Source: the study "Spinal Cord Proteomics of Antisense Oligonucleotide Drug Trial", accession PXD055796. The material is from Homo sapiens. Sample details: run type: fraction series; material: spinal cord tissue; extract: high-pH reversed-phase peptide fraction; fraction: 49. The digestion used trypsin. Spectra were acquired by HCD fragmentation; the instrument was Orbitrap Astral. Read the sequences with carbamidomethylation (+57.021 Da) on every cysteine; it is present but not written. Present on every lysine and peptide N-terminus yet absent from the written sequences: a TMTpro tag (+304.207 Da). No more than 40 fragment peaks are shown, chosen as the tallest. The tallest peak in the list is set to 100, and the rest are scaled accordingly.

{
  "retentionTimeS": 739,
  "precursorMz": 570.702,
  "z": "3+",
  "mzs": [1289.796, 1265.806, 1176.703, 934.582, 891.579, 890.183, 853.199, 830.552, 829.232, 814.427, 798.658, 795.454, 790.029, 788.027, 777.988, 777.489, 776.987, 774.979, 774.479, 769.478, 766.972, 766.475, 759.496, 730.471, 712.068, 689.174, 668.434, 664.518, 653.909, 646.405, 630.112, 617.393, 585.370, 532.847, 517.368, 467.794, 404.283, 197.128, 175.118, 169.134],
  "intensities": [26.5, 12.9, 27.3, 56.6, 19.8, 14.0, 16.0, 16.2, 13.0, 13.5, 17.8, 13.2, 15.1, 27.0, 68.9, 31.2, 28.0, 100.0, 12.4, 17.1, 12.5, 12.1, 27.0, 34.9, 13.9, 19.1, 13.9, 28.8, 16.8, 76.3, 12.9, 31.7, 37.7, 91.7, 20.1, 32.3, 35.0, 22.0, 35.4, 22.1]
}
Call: VIELPLRPLLSR
Estimated confidence: 0.99
Molecular formula: C73[13C]7H141N19[15N]2O19; Monoisotopic mass: 1709.0888 Da; Organism: Homo sapiens; Stretches of unproven order: P5-R7, P8-L9, L10-S11
Fragment ions:
175.12 → y1
585.37 → y5
532.85 → y9^2+
653.91 → y11^2+
404.28 → b1
517.37 → b2
646.41 → b3
759.50 → b4
668.43 → b9^2+
934.58 → y8-17
467.79 → y8-17^2+
1176.70 → y10-17
1289.80 → y11-17